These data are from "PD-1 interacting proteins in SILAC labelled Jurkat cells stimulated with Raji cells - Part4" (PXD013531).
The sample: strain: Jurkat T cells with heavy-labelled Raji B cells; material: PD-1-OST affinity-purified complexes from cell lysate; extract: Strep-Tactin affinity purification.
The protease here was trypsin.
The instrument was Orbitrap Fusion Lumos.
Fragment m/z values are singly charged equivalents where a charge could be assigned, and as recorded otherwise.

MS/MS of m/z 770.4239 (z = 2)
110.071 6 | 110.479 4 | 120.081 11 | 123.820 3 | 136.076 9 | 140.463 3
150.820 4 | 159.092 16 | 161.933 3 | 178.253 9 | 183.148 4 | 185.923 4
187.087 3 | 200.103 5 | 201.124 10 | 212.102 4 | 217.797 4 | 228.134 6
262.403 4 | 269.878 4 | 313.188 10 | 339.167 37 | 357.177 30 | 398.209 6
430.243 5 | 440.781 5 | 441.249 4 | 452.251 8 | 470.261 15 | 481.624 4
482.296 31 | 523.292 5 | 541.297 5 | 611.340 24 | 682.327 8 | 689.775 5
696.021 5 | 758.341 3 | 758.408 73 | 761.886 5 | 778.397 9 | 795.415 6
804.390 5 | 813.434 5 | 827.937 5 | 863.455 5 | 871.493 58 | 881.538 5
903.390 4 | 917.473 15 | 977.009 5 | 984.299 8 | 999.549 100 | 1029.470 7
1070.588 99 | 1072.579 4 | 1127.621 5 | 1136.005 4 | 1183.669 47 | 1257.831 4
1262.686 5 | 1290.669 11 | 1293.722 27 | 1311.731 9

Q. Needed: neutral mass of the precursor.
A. Applying (m/z − 1.00728) × 2 yields 1538.833 Da.

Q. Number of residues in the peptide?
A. Residues: 13.

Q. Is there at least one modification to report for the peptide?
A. Yes, modified as follows: a heavy SILAC label on R13.

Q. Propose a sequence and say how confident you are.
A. {"EVQLAQIFEPLSR[Label:13C(6)15N(4)]": "high"}

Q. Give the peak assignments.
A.
mz,ion
120.081,Imm-F
200.103,int(AQ)
201.124,a2
228.134,int(VQ)
313.188,int(QLA)
339.167,b3-H2O
357.177,b3
441.249,int(QLAQ)
452.251,b4-H2O
470.261,b4
482.296,y4
523.292,b5-H2O
541.297,b5
611.340,y5
758.408,y6
871.493,y7
999.549,y8
1070.588,y9
1183.669,y10
1293.722,y11-H2O
1311.731,y11

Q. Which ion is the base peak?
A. The peak at m/z 999.549 comes from y8, that is, the last 8 residues (QIFEPLSR), charge 1+.